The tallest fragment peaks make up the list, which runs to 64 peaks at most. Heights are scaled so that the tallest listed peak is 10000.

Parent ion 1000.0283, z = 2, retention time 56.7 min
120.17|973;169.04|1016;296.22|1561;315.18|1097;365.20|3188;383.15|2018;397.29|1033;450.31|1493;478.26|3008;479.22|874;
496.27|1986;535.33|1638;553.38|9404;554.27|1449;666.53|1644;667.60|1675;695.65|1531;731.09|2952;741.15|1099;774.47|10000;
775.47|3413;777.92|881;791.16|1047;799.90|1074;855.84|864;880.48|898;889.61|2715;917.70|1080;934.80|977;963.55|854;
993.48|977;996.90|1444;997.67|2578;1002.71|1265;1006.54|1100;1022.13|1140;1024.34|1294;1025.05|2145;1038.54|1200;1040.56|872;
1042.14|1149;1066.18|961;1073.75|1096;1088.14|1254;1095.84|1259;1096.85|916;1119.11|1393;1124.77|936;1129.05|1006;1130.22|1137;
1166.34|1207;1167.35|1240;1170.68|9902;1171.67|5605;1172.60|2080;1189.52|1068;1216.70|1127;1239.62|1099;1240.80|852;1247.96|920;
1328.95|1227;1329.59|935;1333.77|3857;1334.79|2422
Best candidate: (pyro)-QIASLGIYPAIDPLNSTSR
Confidence: secure
Mods: cyclisation to pyroglutamate on the N-terminus
Calculated mass: 1998.0422 Da
Mass error: -0.1 ppm
Intensity explained: 60%
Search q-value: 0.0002
From protein: ATP synthase subunit beta (atpD, P57124)
Location: 330-348
Precursor neutral mass: 1998.042 Da
Residues the ladder does not order: Q1-A3, P13-N15, S16-R19
Peak identities:
ion	m/z
b3	296.22
b4-H2O	365.20
b4	383.15
y4	450.31
b5-H2O	478.26
b5-H2O isotope	479.22
b5	496.27
b6-H2O	535.33
b6	553.38
b6 isotope	554.27
b7	666.53
y12^2	667.60
y7	774.47
y7 isotope	775.47
y8	889.61
b10	997.67
y9	1002.71
y10	1073.75
y11	1170.68
y11 isotope	1171.67
y12	1333.77
y12 isotope	1334.79

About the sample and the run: Sampled organism(s): Buchnera aphidicola str. APS (Acyrthosiphon pisum). Recorded for this sample: strain: APS (symbiont of Acyrthosiphon pisum); material: Buchnera cells isolated from pea aphids; host: Acyrthosiphon pisum line LSR1, 4th instar. The protein sample was treated with trypsin for digestion. Which instrument? Orbitrap Fusion. Fragments were measured at unit resolution, so match them within 0.5 m/z.